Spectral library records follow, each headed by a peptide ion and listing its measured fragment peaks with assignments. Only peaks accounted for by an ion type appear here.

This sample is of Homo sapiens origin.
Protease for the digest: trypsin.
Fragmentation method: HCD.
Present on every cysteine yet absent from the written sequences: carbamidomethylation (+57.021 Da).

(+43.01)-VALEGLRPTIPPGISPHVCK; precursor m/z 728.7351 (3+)
115.087 → 0.137 a_1
129.102 → 0.061 y_1-18
130.086 → 0.033 y_1-17
143.081 → 0.166 b_1
147.112 → 0.084 y_1
171.112 → 0.025 internal-GL
173.128 → 0.030 internal-IS-28
185.128 → 0.029 internal-AL
201.123 → 0.039 internal-IS
211.144 → 0.026 internal-IP
214.118 → 0.265 b_2
215.138 → 0.063 internal-TI
243.133 → 0.123 internal-LE
299.207 → 0.031 a_3
307.143 → 0.088 y_2
327.202 → 0.085 b_3
371.192 → 0.174 internal-ALEG
406.208 → 0.033 y_3
456.245 → 0.027 b_4
497.760 → 0.167 y_9^2+
537.281 → 0.046 y_10-18^2+
546.285 → 1.000 y_10^2+
640.317 → 0.072 y_5
779.927 → 0.026 y_14^2+
782.449 → 0.045 b_7
864.980 → 0.133 y_16^2+
897.459 → 0.055 y_8
929.503 → 0.150 y_17^2+
962.542 → 0.026 b_9-18
980.552 → 0.062 b_9
986.042 → 0.065 y_18^2+
994.511 → 0.213 y_9
1021.568 → 0.095 y_19^2+
1065.639 → 0.133 a_10
1076.615 → 0.027 b_10-17
1091.565 → 0.135 y_10
1093.633 → 0.392 b_10
Certainty: 0.99

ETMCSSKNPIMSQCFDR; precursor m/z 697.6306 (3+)
101.072 → 0.053 Q immonium
102.056 → 0.089 a_1
104.054 → 0.210 M immonium
120.081 → 0.310 F immonium
133.044 → 0.171 C(cam) immonium
175.119 → 0.521 y_1
183.149 → 0.228 internal-PI-28
203.102 → 0.099 a_2
211.144 → 0.044 internal-PI
213.086 → 0.187 b_2-18
216.099 → 0.053 internal-SQ
216.134 → 0.091 internal-SK
231.097 → 0.138 b_2
344.128 → 0.149 b_3-18
437.216 → 0.045 y_3
504.162 → 0.043 b_4-18
597.246 → 0.187 y_4
708.276 → 0.053 y_5-17
725.305 → 0.088 y_5
812.334 → 0.563 y_6
920.356 → 0.352 b_8-18
938.371 → 0.219 b_8
943.376 → 1.000 y_7
1056.459 → 0.042 y_8
1153.514 → 0.223 y_9
Certainty: 0.99

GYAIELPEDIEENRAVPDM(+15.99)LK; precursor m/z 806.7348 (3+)
129.103 → 0.141 y_1-18
130.086 → 0.100 y_1-17
136.075 → 0.391 Y immonium
147.113 → 0.172 y_1
157.133 → 0.192 internal-AI-28
185.129 → 0.153 internal-AI
193.097 → 0.502 a_2
199.107 → 0.042 internal-PE-28
215.139 → 0.120 internal-IE-28
221.092 → 0.664 b_2
227.102 → 0.092 internal-PE
243.133 → 0.201 internal-IE
260.196 → 0.043 y_2
292.128 → 0.811 b_3
314.171 → 0.147 internal-AIE
342.130 → 0.139 internal-PED
343.233 → 0.075 y_3-64
360.121 → 0.066 internal-PDM(+15.99)
377.217 → 0.100 a_4
405.211 → 0.092 b_4
407.230 → 0.119 y_3
506.262 → 0.096 a_5
516.244 → 0.096 b_5-18
534.258 → 0.182 b_5
555.315 → 0.197 y_5-64
619.311 → 0.385 y_5
715.863 → 0.098 y_12^2+
854.430 → 0.429 y_15-64^2+
886.429 → 1.000 y_15^2+
910.969 → 0.108 y_16-64^2+
911.473 → 0.186 y_16-64^2+ iso1
942.969 → 0.328 y_16^2+
998.483 → 0.113 y_17-18^2+
998.968 → 0.071 y_17-17^2+
1007.494 → 0.245 y_17^2+
1007.993 → 0.369 y_17^2+ iso1
Certainty: 0.99